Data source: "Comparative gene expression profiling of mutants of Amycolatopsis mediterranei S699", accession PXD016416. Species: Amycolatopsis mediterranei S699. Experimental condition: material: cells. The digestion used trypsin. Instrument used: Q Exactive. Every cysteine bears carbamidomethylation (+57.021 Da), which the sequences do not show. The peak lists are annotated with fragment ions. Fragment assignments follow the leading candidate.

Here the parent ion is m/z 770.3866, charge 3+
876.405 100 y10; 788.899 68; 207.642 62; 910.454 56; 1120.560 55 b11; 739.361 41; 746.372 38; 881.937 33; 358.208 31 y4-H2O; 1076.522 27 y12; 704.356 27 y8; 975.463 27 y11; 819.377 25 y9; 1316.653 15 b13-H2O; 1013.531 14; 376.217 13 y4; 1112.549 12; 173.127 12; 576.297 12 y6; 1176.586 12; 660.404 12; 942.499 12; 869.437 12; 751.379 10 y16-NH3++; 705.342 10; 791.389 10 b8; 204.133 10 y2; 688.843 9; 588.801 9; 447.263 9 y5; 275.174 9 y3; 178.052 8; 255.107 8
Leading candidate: GPPPAELEITDITVGDGAEATAGK
How sure: 99%
PTMs: none
Formula: C99H161N25O38
Calculated monoisotopic mass: 2308.1434 Da
Precursor mass error: -2.4 ppm
Explained intensity: 47%
Backbone bonds with an ion: 12 of 23
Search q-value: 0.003
Species: Amycolatopsis mediterranei
Termini: one end was not made by the enzyme
Residues the ladder does not order: G1-E8, I9-D11, G17-A18, G23-K24